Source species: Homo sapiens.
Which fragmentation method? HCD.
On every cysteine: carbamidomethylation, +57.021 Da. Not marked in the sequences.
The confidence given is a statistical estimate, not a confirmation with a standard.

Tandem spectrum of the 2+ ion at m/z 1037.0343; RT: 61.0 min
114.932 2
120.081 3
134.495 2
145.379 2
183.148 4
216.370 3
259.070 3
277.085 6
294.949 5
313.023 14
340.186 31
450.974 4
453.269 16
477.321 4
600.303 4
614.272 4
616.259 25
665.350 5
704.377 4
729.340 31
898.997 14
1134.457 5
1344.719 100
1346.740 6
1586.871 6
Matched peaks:
* 704.377 = y6
* 1344.719 = y12
* 1586.871 = y14 +EI
* 898.997 = y16 2+ +PL
* 277.085 = b2 +M[+15.9949]E
* 616.259 = b5 +PLE
* 729.340 = b6 +I
* 259.070 = b2-H2O
* 665.350 = b6-CH4SO
* 340.186 = internal EPL
* 453.269 = internal PLEI
Peptide: M[+15.9949]EPLEIPVETITSEVIEK
Estimated probability: 90%
Modified residues: oxidation on M1 | Formula: C91H153N19O33S | Calculated monoisotopic mass: 2072.0599 Da | Error: -2.8 ppm | Intensity explained: 80% | Bond coverage: 5 of 17 | Order not shown by the fragments: M1-E2, P3-L4, P7-T12, S13-K18